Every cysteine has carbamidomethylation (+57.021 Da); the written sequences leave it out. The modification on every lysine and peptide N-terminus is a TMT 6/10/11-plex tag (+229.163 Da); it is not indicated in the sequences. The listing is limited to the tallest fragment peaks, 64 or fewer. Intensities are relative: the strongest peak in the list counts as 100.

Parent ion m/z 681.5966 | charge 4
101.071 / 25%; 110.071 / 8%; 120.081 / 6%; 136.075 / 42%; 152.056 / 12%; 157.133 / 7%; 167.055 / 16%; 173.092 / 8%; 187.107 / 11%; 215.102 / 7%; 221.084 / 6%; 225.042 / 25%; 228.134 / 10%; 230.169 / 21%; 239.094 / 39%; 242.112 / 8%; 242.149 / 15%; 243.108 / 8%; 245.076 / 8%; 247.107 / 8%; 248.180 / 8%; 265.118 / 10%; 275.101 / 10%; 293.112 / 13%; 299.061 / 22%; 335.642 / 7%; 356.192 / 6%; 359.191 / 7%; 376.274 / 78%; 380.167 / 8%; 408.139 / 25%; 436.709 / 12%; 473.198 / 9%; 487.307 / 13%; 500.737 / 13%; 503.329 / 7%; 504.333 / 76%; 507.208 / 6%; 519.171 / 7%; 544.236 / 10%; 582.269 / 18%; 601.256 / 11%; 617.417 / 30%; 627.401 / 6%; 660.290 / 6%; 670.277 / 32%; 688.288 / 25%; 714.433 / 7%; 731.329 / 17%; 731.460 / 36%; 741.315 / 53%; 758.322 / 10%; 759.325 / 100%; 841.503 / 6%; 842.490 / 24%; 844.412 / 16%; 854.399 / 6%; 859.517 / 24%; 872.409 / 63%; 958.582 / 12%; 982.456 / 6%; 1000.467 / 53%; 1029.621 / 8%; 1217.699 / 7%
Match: Y[+79.9663]AGSALQYEDVSTAVQNLQK
How sure: 99%
Lower-ranked matches: none in contention
Modifications: phosphorylation on Y1; Calculated mass: 2722.3621 Da; Precursor error: -1.8 ppm; Cleavages seen: 15 of 19; Protein: Vacuolar protein sorting-associated protein VTA1 homolog (VTA1, Q9NP79); Residues the ladder does not order: Y8-V11, S12-T13
Peak identities: 376.274 y1; 504.333 y2; 617.417 y3; 731.460 y4; 859.517 y5; 958.582 y6; 1029.621 y7; 1217.699 y9; 473.198 b1; 544.236 b2; 601.256 b3; 688.288 b4; 759.325 b5; 872.409 b6; 1000.467 b7; 487.307 y2-NH3; 714.433 y4-NH3; 842.490 y5-NH3; 670.277 b4-H2O; 741.315 b5-H2O; 854.399 b6-H2O; 982.456 b7-H2O; 660.290 a4; 731.329 a5; 844.412 a6; 173.092 int TA; 187.107 int VS; 215.102 int DV; 228.134 int VQ; 242.149 int LQ; 243.108 int QN; 245.076 int ED; 265.118 int YE-CO; 275.101 int YE-H2O; 293.112 int YE; 356.192 int QNL; 359.191 int VSTA; 408.139 int YED; 507.208 int YEDV; 101.071 imm. Q; 136.075 imm. Y; 230.169 whole tag

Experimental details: Sample from Homo sapiens. The sample: strain: patient-derived xenograft line GBM12; material: glioblastoma xenograft tumour tissue; health: glioblastoma; method: TMT5plex labelling. For digestion, trypsin was used. How were the ions fragmented? By HCD.